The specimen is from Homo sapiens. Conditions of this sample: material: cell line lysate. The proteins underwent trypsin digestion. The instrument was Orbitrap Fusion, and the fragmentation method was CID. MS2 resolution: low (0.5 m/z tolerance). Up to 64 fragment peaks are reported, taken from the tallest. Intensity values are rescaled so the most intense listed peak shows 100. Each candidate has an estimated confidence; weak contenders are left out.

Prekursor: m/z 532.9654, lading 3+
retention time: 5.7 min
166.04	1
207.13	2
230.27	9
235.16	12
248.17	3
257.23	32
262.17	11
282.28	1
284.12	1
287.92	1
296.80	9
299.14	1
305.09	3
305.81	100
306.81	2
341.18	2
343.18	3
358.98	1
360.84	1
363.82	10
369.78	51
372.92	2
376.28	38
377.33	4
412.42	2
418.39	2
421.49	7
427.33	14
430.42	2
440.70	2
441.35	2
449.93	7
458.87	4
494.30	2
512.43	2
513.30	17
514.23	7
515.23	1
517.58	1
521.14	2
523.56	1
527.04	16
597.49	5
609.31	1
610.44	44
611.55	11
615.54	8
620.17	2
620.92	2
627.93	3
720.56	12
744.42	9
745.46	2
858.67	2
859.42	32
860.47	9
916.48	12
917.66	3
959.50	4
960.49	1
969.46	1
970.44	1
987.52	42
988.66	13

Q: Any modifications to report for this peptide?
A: Yes, record a TMT 6/10/11-plex tag on the N-terminus and a TMT 6/10/11-plex tag on K11.

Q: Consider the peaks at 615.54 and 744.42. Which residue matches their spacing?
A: It works out to 128.88, which fits glutamate (E) (residue mass 129.04).

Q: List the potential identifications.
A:
1) [TMT6plex]-IGNTEDGAPHK[TMT6plex] (99%)

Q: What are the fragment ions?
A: {"y2 2+": 257.23, "y3 2+": 305.81, "b1": 343.18, "b5-H2O 2+": 363.82, "y5 2+": 369.78, "b5 2+": 372.92, "y1": 376.28, "y1 M+1": 377.33, "y6 2+": 427.33, "b7-H2O 2+": 449.93, "b7 2+": 458.87, "y2": 513.30, "precursor-H2O 3+": 527.04, "b4-H2O": 597.49, "y3": 610.44, "b4": 615.54, "y10 2+": 627.93, "b5": 744.42, "b5 M+1": 745.46, "b6": 859.42, "b6 M+1": 860.47, "b7": 916.48, "b7 M+1": 917.66, "b8": 987.52, "b8 M+1": 988.66}

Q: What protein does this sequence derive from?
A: (E3-independent) E2 ubiquitin-conjugating enzyme (UBE2O, Q9C0C9), residues 662 to 672.

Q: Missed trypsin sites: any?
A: Zero missed sites.

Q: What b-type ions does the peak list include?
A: b1, b4, b5, b6, b7 and b8.

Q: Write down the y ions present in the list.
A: y1, y2, y3, y5, y6 and y10.